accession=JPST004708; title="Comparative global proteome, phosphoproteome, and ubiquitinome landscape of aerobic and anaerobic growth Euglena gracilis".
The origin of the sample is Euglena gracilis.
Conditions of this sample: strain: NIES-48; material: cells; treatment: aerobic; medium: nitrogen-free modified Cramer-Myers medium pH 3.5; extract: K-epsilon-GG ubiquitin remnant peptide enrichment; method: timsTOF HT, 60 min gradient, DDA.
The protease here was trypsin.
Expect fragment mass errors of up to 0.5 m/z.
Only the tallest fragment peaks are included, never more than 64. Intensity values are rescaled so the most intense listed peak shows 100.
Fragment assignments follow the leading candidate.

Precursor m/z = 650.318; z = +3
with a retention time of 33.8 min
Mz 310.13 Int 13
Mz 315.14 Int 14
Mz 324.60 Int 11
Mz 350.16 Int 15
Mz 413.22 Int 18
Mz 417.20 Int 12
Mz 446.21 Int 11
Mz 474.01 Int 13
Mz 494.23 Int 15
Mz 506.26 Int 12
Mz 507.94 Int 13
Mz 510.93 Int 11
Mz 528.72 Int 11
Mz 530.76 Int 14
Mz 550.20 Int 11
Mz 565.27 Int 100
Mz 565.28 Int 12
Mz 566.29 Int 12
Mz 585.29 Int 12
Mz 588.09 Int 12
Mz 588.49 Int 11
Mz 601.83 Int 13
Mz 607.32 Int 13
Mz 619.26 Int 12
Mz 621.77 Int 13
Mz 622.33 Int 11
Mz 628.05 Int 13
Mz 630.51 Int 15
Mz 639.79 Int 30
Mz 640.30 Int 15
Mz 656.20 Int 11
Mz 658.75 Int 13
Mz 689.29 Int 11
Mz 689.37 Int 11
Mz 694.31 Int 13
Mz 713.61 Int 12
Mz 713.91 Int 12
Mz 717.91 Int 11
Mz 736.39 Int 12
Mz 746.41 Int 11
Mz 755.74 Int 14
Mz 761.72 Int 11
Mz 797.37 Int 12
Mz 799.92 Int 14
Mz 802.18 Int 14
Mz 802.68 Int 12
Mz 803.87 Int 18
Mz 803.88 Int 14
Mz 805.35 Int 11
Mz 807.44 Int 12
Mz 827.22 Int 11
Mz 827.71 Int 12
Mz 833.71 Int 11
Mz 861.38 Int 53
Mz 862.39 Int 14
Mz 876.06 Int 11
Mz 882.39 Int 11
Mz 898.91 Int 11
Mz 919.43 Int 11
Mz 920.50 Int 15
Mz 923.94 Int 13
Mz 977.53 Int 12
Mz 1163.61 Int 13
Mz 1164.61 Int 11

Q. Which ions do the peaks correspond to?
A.
  494.23 y4
  565.27 y5 +A
  807.44 y6 +K[+114.0429]
  920.50 y7 +L
  977.53 y8 +G
  1163.61 y10 +DA
  639.79 y11^2 +D
  689.29 y12^2 +V
  746.41 y13^2 +N
  803.87 y14^2 +D
  861.38 y15^2 +D
  315.14 a3
  1164.61 y10+i

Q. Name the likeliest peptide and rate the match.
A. NLDDNVDDAGLK[+114.0429]AAFEK
Estimated confidence: high

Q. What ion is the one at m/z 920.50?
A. mz=920.50; ion=y7; description=the last 7 residues (LKAAFEK), charge 1+

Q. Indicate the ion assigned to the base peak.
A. The signal at m/z 565.27 is annotated y5: the last 5 residues (AAFEK), charge 1+.